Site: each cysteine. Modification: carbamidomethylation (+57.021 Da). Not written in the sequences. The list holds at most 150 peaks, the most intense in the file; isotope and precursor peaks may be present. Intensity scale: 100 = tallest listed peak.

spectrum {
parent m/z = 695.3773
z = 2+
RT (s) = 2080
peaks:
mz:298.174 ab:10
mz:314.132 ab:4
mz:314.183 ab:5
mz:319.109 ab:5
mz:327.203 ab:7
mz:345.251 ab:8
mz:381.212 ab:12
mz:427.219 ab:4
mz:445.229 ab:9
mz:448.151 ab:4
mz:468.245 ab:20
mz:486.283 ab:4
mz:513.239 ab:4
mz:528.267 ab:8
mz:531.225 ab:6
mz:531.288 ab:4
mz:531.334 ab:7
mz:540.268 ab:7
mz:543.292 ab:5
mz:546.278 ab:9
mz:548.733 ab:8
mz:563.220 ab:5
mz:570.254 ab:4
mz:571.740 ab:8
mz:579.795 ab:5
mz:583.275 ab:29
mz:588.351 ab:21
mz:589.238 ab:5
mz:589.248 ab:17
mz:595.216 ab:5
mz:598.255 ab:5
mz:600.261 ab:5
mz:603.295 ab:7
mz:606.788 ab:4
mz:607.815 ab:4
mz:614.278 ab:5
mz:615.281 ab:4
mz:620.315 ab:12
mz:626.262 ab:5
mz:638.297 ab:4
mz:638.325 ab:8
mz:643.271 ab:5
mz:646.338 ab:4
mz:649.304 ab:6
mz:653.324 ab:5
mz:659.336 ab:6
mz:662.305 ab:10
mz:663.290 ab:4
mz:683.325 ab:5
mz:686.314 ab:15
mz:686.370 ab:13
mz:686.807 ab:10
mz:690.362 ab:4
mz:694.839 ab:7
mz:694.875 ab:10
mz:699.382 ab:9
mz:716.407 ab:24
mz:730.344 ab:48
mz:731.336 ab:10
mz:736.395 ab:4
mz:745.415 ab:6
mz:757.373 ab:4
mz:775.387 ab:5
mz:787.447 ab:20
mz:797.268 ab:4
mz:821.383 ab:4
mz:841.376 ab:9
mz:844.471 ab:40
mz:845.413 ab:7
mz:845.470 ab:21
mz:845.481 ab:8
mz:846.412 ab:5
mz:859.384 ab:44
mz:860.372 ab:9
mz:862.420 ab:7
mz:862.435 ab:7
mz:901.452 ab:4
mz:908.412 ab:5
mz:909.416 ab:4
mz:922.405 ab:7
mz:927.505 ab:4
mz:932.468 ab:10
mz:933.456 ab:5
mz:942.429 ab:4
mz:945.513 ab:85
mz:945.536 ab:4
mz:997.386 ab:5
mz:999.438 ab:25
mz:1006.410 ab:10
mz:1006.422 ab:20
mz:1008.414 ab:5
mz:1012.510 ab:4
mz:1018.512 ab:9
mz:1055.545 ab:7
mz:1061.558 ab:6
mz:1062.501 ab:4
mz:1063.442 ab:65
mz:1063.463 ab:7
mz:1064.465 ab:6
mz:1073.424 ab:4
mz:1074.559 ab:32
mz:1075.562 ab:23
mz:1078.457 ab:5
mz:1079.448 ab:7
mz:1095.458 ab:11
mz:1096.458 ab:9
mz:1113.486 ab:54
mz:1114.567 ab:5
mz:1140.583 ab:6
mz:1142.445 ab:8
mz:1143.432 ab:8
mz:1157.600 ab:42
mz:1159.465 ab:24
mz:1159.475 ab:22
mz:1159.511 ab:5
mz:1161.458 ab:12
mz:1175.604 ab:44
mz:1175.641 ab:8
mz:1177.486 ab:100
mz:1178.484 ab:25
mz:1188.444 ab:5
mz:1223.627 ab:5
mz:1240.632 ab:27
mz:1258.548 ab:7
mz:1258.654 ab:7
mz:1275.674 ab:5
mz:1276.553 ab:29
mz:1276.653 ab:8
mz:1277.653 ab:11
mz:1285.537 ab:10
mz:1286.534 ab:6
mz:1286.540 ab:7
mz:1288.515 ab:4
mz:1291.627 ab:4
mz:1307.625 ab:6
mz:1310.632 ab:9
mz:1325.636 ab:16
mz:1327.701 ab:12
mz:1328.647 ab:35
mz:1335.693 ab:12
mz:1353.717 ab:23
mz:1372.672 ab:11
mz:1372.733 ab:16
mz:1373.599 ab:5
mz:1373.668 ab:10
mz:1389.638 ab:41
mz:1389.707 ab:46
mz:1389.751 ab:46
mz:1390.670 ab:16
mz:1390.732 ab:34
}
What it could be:
1. LTTETGAQGWVVK [99%]
Chemical formula: C62H100N16O20
Theoretical neutral mass: 1388.7300 Da
Protein: Succinate--CoA ligase [ADP-forming] subunit beta (sucC, A0A3M7L5H1)
Position in protein: 38-50
Interpreted peaks: b3-H2O = 298.17; y3 = 345.25; b4-H2O = 427.22; b4 = 445.23; b5-H2O = 528.27; y4 = 531.33; b5 = 546.28; y11-NH3^2 = 579.80; y5 = 588.35; b6 = 603.30; p-H2O^2 = 686.37; y6-NH3 = 699.38; y6 = 716.41; y7 = 787.45; y8 = 844.47; y8 M+1 = 845.47; y8 M+1 = 845.48; y9-H2O = 927.51; y9 = 945.51; y10 = 1074.56; y10 M+1 = 1075.56; y11-H2O = 1157.60; y11 = 1175.60; y12-H2O = 1258.65; y12 = 1276.65; y12 M+1 = 1277.65
Another precursor seems to contribute: LVNGM[Oxidation]EFDSSFK/2 at m/z 695.32, with b3 = 327.20; y3 = 381.21; y4 = 468.25; y5 = 583.28; y6 = 730.34; y7 = 859.38; y8 = 1006.42; y9 = 1063.44; b10 = 1096.46; y10 = 1177.49; y11 = 1276.55

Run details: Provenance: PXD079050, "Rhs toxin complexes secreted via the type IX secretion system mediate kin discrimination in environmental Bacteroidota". Source species: Chryseobacterium nematophagum. Proteins were cut into peptides with trypsin. What were the spectra measured on? timsTOF HT.